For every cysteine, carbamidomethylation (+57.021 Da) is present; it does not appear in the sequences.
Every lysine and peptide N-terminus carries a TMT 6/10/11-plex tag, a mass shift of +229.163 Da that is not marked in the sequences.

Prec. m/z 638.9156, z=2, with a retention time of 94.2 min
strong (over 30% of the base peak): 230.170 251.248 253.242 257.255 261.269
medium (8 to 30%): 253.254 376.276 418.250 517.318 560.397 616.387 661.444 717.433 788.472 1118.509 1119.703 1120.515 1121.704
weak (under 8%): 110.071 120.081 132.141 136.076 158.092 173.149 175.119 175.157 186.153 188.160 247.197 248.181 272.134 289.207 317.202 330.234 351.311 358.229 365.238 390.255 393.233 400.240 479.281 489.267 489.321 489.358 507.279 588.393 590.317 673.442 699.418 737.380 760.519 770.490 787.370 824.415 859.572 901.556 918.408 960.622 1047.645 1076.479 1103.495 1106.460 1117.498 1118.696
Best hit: STVVTAIK
Posterior probability: 0.99
Not ruled out: none
Mods: only the fixed ones
Error: -0.1 ppm
Matched intensity: 30%
Backbone bonds with an ion: 7 of 7
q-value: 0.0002
Protein match: Cullin-associated NEDD8-dissociated protein 1 (MGAL_10B048999, A0A8B6GZC3)
Protein positions: 954-961
Organism: Mytilus galloprovincialis
Measured neutral mass: 1275.817 Da
Peak annotations:
- 230.170: intact tag
- 289.207: a1
- 317.202: b1
- 376.276: y1
- 390.255: a2
- 400.240: b2-H2O
- 418.250: b2
- 489.321: a3
- 489.358: y2
- 517.318: b3
- 560.397: y3
- 588.393: a4
- 616.387: b4
- 661.444: y4
- 699.418: b5-H2O
- 717.433: b5
- 760.519: y5
- 788.472: b6
- 901.556: b7
- 960.622: y7

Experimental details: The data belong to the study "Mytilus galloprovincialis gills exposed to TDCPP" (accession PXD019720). This sample is of Mytilus galloprovincialis origin. Recorded for this sample: run type: fraction series; material: gills; mixed conditions: control, solvent control (acetone) and TDCPP 10 µg/L at 7 and 28 days; extract: high pH reversed-phase peptide fraction; fraction: fraction 6. Protein cleavage by trypsin. For these measurements the instrument was LTQ Orbitrap Elite.